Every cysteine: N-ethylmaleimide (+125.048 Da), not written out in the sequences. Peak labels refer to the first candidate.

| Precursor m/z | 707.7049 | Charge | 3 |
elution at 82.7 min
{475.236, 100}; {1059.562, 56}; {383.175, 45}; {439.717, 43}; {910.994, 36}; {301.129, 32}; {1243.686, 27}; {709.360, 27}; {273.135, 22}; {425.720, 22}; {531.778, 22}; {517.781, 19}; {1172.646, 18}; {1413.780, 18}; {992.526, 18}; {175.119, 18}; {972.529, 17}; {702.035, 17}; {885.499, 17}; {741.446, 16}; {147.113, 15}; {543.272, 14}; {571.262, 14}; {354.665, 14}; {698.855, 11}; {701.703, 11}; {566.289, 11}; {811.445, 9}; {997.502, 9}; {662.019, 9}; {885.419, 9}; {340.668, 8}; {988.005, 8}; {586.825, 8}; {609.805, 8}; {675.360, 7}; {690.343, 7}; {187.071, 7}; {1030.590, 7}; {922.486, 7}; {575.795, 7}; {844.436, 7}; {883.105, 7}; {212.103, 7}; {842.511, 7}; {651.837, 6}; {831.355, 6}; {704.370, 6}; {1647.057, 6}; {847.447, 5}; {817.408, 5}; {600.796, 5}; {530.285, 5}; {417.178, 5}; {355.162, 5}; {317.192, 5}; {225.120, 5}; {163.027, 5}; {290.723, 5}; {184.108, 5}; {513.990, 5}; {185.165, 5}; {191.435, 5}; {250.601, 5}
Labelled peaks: y1 147.11, a2 273.14, b2 301.13, b6(2+) 354.67, b7(2+) 383.18, b8(2+) 439.72, b9(2+) 475.24, y10(2+) 530.29, b10(2+) 531.78, a5 543.27, b11-18(2+) 566.29, b5 571.26, y11(2+) 586.83, b12-18(2+) 609.81, y19(3+) 662.02, precursor-18(3+) 701.70, precursor-17(3+) 702.04, y6 741.45, y16(2+) 811.45, b16(2+) 817.41, y8 885.50, y18(2+) 910.99, b18(2+) 922.49, y9 972.53, b19(2+) 988.01, y19(2+) 992.53, y10 1059.56, y11 1172.65, y12 1243.69, y14 1413.78
Peptide candidates:
1. HYAQAHGIAISSGSPRPIMK [confident]
Modified residues: none
Monoisotopic mass: 2120.0949 Da
Backbone bonds with an ion: 15 of 19
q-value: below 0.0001
Stretches of unproven order: A3-Q4, G13-S14, P15-R16, P17-I18

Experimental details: Material from Drosophila melanogaster was analysed. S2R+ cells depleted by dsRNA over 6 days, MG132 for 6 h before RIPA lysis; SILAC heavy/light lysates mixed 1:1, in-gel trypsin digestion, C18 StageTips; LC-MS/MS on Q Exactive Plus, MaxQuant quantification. Protein cleavage by trypsin. The instrument in this experiment was Q Exactive Plus; ions were fragmented by HCD.